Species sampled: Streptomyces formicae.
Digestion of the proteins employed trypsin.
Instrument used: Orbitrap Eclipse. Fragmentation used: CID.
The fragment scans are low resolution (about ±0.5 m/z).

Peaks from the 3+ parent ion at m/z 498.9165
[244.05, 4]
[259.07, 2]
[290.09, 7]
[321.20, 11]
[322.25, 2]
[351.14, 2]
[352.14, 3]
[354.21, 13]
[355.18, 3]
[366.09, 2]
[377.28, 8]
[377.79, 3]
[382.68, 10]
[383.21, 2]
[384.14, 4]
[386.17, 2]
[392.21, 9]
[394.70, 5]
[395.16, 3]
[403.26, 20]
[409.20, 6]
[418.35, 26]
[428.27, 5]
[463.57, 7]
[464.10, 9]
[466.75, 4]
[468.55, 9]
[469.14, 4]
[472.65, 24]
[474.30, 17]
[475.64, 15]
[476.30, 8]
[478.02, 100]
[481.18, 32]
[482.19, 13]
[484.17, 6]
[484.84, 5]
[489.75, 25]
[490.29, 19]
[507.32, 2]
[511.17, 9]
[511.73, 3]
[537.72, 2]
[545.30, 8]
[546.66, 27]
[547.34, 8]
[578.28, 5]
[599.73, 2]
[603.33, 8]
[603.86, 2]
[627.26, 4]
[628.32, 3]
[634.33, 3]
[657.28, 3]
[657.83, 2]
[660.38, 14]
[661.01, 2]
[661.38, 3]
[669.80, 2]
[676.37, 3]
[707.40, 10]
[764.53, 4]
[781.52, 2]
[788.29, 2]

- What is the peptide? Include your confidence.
  (tmtpro)-SDAEGADAALDR
ID confidence: secure, 99%

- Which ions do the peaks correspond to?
  y_2 = 290.09, b_4++ = 354.21, b_5++ = 382.68, b_1 = 392.21, y_8++ = 394.70, y_3 = 403.26, b_6++ = 418.35, y_4 = 474.30, b_7++ = 475.64, b_2 = 507.32, b_8++ = 511.17, y_5 = 545.30, b_9++ = 546.66, b_3 = 578.28, b_10++ = 603.33, y_6 = 660.38, b_4 = 707.40, b_5 = 764.53

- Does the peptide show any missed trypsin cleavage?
  It has none.

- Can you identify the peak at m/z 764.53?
  That peak, m/z 764.53, is b_5: the first 5 residues (SDAEG), charge 1+.

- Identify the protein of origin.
  Phosphocarrier protein HPr (KY5_5977c, A0A291QHS7), residues 66 to 77.